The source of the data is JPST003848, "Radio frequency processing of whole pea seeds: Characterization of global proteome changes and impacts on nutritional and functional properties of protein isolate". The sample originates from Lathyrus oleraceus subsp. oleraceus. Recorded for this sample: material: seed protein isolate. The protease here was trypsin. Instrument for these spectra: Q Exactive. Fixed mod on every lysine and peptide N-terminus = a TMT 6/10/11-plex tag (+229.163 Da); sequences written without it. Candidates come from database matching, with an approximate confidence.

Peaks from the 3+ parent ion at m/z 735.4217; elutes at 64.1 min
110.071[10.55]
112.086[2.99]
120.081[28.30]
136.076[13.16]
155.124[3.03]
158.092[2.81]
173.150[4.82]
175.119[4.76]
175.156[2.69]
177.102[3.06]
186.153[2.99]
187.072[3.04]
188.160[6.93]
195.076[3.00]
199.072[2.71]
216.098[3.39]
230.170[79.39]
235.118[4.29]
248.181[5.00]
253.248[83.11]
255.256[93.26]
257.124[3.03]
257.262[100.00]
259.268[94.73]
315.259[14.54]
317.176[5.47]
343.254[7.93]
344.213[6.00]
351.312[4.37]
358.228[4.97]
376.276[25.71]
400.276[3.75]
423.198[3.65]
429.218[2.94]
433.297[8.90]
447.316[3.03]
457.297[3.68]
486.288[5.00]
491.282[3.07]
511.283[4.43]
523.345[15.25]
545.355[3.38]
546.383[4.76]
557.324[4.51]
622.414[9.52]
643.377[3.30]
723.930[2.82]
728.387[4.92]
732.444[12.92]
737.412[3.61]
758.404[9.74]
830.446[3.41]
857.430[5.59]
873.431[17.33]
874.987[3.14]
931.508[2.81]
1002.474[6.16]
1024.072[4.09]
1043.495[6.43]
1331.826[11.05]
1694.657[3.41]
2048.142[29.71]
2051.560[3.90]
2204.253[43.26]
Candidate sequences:
1. LGGWDDEIKGELGK, 0.99
Mods: only the fixed ones; Molecular formula: C91[13C]12H165N20[15N]3O29; Precursor mass error: -1.1 ppm; Cleavages seen: 12 of 13; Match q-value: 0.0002; Protein match: Low-temperature-induced 65 kDa protein (KIW84_012911, A0A9D5BIT4); Position in protein: 987-1000; Stretches of unproven order: G10-E11
Peak labels:
m/z 230.170: intact tag
m/z 315.259: a(1)
m/z 343.254: b(1)
m/z 376.276: y(1)
m/z 400.276: b(2)
m/z 433.297: y(2)
m/z 457.297: b(3)
m/z 545.355: y(6) 2+
m/z 546.383: y(3)
m/z 643.377: b(4)
m/z 723.930: y(9) 2+
m/z 732.444: y(5)
m/z 758.404: b(5)
m/z 873.431: b(6)
m/z 931.508: y(13) 2+
m/z 1002.474: b(7)
m/z 1331.826: y(8)
m/z 2204.253: prec